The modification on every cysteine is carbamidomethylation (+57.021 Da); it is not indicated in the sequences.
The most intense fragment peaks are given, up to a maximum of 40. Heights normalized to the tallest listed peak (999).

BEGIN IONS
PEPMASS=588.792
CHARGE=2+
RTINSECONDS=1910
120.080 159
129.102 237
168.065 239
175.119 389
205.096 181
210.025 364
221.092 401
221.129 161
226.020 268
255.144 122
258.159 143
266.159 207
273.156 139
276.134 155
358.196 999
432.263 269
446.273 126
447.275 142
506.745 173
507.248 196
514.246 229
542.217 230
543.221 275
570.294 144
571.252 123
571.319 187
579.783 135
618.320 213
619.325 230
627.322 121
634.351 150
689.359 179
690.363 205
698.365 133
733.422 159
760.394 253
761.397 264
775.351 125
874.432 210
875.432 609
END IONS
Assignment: FGAADAPDTRR
Est. probability: 0.99
Mods: none | Explained intensity: 31% | Bonds covered: 5 of 10 | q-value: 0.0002 | Taxon: Mycobacterium tuberculosis | Precursor neutral mass: 1175.569 Da | Order taken from the database: F1-G2, A4-D5, A6-D8, T9-R10
Annotation: 358.20 = y6++; 175.12 = y1; 432.26 = y3; 507.25 = y10-NH3++ isotope; 205.10 = b2; 506.75 = y10-NH3++; 120.08 = imm(F); 276.13 = b3; 579.78 = precursor-H2O++; 698.37 = y6-NH3; 627.32 = y5-NH3

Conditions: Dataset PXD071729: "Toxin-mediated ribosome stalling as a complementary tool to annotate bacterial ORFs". The sample analysed here came from Mycobacterium tuberculosis H37Rv. Cleaved with trypsin. Acquisition was done on Orbitrap Eclipse.